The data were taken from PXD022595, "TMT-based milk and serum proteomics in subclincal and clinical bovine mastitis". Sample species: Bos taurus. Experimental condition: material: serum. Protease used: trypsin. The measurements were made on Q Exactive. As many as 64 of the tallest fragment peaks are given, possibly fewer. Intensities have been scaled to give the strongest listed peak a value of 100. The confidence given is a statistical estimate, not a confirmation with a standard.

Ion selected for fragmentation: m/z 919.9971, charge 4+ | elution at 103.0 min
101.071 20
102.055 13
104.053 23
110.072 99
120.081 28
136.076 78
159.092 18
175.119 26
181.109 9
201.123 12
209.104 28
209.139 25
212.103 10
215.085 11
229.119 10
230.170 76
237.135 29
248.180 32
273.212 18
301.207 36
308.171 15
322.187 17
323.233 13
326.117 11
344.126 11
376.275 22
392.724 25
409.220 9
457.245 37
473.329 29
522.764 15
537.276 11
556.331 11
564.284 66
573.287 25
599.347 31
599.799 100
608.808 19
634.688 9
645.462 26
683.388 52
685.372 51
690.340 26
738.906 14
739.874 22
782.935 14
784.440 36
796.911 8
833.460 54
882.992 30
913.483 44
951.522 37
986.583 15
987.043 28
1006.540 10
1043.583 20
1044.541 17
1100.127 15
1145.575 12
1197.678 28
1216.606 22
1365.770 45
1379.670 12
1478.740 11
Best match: [+229.1629]-APSAEVEMTAYVILAHVTAQPAPNPEDLK[+229.1629]R (99%)
PTMs: a TMT 6/10/11-plex tag on the N-terminus and a TMT 6/10/11-plex tag on K29 | Chemical formula: C158[13C]8H268N40[15N]2O49S | Calculated mass: 3675.9700 Da | Error: -2.9 ppm | Share of listed intensity explained: 69% | From protein: Alpha-2-macroglobulin (A2M, Q7SIH1) | Organism: Bos taurus | Residues the ladder does not order: P2-A4, M8-T9, A19-Q20, P21-A22, P23-N24, P25-D27, L28-K29
Fragment assignments:
imm(H): 110.072
imm(Y): 136.076
whole tag: 230.170
y13^2+: 833.460
y10^2+: 683.388
b5: 685.372
y10: 1365.770
b7: 913.483
y15^2+: 951.522
b1: 301.207
b6: 784.440
y8^2+: 599.347
y14^2+: 882.992
int HV: 237.135
int AH: 209.104
y8: 1197.678
y16^2+: 987.043
y1: 175.119
y3: 645.462
int HV-28: 209.139
imm(M): 104.053
b10: 1216.606
imm(Q): 101.071
y17^2+: 1043.583
a1: 273.212
int LAH: 322.187
y18^2+: 1100.127
y6: 986.583
int AHV: 308.171
y11-17^2+: 738.906
y12^2+: 782.935
y3^2+: 323.233
imm(E): 102.055
int VT: 201.123
b11: 1379.670
b9: 1145.575
b12: 1478.740
b4: 556.331
int EV: 229.119
int PN: 212.103
b17^2+: 1006.540
y15^3+: 634.688
int AHVT: 409.220
int AH-28: 181.109